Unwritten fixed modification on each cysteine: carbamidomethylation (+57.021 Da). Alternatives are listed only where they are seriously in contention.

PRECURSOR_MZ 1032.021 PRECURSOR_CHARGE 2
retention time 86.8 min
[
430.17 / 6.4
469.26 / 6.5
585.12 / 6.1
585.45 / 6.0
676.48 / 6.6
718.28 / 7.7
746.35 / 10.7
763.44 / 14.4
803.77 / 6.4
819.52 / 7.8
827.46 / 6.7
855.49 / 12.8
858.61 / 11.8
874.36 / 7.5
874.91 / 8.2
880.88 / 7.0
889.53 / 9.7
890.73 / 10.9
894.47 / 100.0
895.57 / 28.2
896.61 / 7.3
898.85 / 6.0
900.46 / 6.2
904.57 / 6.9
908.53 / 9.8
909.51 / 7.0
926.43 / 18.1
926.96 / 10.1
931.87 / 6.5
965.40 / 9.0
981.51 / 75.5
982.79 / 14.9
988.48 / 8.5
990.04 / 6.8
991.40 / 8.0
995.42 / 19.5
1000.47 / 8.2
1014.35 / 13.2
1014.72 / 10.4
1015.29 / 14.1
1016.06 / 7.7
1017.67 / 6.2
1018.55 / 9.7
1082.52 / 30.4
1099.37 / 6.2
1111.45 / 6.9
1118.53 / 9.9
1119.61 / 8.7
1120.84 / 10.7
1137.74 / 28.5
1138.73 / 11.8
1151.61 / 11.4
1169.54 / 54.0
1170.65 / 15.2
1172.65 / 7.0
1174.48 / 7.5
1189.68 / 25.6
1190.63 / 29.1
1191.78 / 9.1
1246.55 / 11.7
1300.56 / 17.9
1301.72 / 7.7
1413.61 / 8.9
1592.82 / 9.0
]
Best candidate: TQISGYLYGVSPPDNPQVK (strong)
Modified residues: none
Monoisotopic mass: 2062.0371 Da
Species: Prymnesium parvum
Measured neutral mass: 2062.027 Da
Peak annotations: 430.17 (b4); 469.26 (b5-18); 585.45 (y5); 746.35 (b7-17); 763.44 (b7); 894.47 (y8); 895.57 (y8 isotope); 908.53 (b8-18 or y17-18^2+); 926.43 (b8); 965.40 (b9-18); 981.51 (y9); 1082.52 (b10); 1151.61 (b11-18); 1169.54 (b11); 1170.65 (b11 isotope); 1300.56 (y12); 1301.72 (y12 isotope); 1413.61 (y13); 1592.82 (b15)

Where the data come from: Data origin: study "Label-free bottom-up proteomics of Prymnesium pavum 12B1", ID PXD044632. The biological source of the sample is Prymnesium parvum. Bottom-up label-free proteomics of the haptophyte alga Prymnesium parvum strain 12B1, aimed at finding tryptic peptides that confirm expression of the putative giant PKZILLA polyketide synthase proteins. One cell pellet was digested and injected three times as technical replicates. Sample details: strain: 12B1; material: lyophilized cell pellet; extract: tryptic peptides (urea/SDS lysate). Proteolysis: trypsin. Peptides were fragmented with CID and the spectra were recorded on Orbitrap Fusion. Low-resolution MS/MS; allow 0.5 m/z on fragment masses.